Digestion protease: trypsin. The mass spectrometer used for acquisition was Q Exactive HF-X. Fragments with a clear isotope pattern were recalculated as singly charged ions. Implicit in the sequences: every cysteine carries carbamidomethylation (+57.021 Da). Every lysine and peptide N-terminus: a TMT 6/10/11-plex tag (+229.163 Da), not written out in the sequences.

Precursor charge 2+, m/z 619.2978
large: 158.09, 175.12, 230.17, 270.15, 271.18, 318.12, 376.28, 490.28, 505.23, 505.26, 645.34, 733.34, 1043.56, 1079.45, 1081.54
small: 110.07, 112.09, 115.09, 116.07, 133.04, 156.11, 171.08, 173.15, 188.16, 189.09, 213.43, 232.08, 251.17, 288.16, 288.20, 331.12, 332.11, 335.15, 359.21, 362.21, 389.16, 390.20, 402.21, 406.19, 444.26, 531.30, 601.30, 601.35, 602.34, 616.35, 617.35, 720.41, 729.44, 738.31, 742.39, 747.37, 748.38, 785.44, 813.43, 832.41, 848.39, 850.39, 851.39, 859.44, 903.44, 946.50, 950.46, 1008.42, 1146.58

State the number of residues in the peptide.
Peptide length = 8 residues.

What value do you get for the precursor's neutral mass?
It comes to 1236.581 Da, via (m/z − 1.00728) × 2.

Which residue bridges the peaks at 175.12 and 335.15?
That is a gap of 160.03, so it matches cysteine (C) with carbamidomethylation (residue mass 160.03).

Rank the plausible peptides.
{"CDLDVACR": "near certain, 99%"}

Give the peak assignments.
y1 = 175.12; tag ion = 230.17; b4 = 733.34; y4 = 505.26; y1-NH3 = 158.09; b2 = 505.23; y2-NH3 = 318.12; Imm-R-NH3 = 112.09; b1 = 390.20; b5 = 832.41; a1 = 362.21; Imm-C(cam) = 133.04; b6 = 903.44; y7 = 848.39; y3-NH3 = 389.16; y2 = 335.15; y3 = 406.19

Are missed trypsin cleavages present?
Missed sites: 0.